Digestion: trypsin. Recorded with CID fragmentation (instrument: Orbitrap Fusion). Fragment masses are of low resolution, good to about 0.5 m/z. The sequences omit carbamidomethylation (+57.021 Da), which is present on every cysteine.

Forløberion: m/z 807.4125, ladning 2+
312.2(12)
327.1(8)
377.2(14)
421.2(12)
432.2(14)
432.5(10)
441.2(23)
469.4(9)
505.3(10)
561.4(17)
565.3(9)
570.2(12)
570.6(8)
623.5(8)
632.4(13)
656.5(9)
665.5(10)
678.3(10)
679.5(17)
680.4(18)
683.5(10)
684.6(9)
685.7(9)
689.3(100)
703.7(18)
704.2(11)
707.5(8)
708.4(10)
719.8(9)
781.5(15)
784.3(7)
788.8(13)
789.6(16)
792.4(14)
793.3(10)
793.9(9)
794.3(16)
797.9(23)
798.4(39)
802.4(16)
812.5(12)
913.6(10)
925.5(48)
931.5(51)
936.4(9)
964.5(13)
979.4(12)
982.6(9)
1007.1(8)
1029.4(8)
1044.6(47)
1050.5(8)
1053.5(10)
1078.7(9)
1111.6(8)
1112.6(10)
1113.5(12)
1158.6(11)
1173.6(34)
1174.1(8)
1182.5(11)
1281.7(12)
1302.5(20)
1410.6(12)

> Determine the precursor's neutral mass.
Neutral mass = 2 × (m/z − 1.00728) = 1612.810 Da.

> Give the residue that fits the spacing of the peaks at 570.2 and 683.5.
A residue mass of 113.1, that of leucine or isoleucine (L/I), matches the observed gap of 113.3.

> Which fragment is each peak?
432.2 (y4), 561.4 (y5 +E), 632.4 (y6 +A), 689.3 (y7 +G), 802.4 (y8 +I), 931.5 (y9 +E), 1044.6 (y10 +L), 1173.6 (y11 +E), 1302.5 (y12 +E), 708.4 (y13++ +L), 312.2 (b3 +TPL), 441.2 (b4 +E), 570.2 (b5 +E), 683.5 (b6 +L), 812.5 (b7 +E), 925.5 (b8 +I), 982.6 (b9 +G), 1053.5 (b10 +A), 1182.5 (b11 +E), 1281.7 (b12 +V), 1410.6 (b13 +E), 794.3 (b7-H2O), 964.5 (b9-H2O), 798.4 (prec-H2O++)

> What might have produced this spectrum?
* TPLEELEIGAEVEGK, secure